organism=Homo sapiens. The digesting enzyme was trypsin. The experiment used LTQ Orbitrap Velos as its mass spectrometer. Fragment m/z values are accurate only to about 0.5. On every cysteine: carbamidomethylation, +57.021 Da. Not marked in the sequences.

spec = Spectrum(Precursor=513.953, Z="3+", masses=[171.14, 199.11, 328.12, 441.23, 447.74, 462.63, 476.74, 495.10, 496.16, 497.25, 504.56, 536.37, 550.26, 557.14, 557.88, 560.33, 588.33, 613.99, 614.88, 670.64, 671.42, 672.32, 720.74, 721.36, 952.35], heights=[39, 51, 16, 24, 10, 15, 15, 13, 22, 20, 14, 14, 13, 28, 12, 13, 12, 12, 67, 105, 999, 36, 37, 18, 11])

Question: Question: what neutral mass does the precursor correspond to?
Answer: First m/z − 1.00728, then × 3: 1538.837 Da.

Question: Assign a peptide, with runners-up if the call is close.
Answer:
1. VVLDDK[Label:2H(4)]DYFLFR[Label:13C(6)]: 99%

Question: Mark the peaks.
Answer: 441.23 [y3], 588.33 [y4], 557.14 [y8^2], 614.88 [y9^2], 671.42 [y10^2], 720.74 [y11^2], 199.11 [b2], 171.14 [a2]

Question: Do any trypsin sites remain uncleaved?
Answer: Zero missed sites.

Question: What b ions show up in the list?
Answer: b2.

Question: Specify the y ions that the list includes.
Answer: y3, y4, y8, y9, y10 and y11.

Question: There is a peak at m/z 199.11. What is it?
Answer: Identity of m/z 199.11: b2 - the first 2 residues (VV), charge 1+.